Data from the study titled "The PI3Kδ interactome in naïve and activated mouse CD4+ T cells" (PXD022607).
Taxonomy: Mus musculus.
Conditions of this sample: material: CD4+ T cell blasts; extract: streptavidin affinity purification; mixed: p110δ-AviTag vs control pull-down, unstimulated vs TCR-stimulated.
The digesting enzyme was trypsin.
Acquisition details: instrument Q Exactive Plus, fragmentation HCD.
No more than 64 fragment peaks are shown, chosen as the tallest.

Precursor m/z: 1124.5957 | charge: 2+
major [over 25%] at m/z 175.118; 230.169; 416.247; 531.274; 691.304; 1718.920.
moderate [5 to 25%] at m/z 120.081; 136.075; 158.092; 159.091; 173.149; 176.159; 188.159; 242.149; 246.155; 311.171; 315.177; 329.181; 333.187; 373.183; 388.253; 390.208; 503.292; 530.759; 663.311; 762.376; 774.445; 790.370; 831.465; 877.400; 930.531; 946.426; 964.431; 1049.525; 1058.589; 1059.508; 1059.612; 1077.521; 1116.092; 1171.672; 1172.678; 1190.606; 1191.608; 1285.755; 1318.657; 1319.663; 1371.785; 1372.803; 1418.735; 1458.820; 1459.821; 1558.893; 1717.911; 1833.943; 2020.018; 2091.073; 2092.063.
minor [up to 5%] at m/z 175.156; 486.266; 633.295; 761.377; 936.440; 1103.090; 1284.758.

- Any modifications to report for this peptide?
  Yes, the peptide carries a TMT 6/10/11-plex tag on the N-terminus and carbamidomethylation on C3.

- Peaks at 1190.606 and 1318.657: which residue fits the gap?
  Here the gap is 128.051, a match for glutamine (Q) with its residue mass of 128.059.

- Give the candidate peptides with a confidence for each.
  (tmt)-WDC(cam)VSSILQVGGTIIGSAR
Posterior probability: 99%
Alternative assignments: nothing close

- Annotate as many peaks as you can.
  158.092 (y1-NH3) | 159.091 (imm. W) | 175.118 (y1) | 230.169 (cleaved tag) | 242.149 (internal LQ) | 246.155 (y2) | 315.177 (y3-H2O) | 329.181 (internal GGTI) | 333.187 (y3) | 373.183 (y4-NH3) | 388.253 (a1) | 390.208 (y4) | 416.247 (b1) | 486.266 (y5-NH3) | 503.292 (y5) | 531.274 (b2) | 663.311 (a3) | 691.304 (b3) | 762.376 (a4) | 774.445 (y8) | 790.370 (b4) | 831.465 (y9) | 877.400 (b5) | 930.531 (y10) | 936.440 (a6) | 946.426 (b6-H2O) | 964.431 (b6) | 1049.525 (a7) | 1058.589 (y11) | 1059.508 (b7-H2O) | 1077.521 (b7) | 1116.092 (prec-NH3++) | 1171.672 (y12) | 1172.678 (y12 iso1) | 1190.606 (b8) | 1191.608 (b8 iso1) | 1284.758 (y13) | 1285.755 (y13 iso1) | 1318.657 (b9) | 1319.663 (b9 iso1) | 1371.785 (y14) | 1458.820 (y15) | 1459.821 (y15 iso1) | 1717.911 (y17)

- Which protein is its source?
  ATP-dependent 6-phosphofructokinase, platelet type (Pfkp, Q9WUA3), residues 78 to 96.

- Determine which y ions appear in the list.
  y1, y2, y3, y4, y5, y8, y9, y10, y11, y12, y13, y14, y15 and y17.

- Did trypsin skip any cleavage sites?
  No missed cleavages.

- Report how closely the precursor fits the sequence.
  Expected m/z 1124.6015; deviation -5.2 ppm.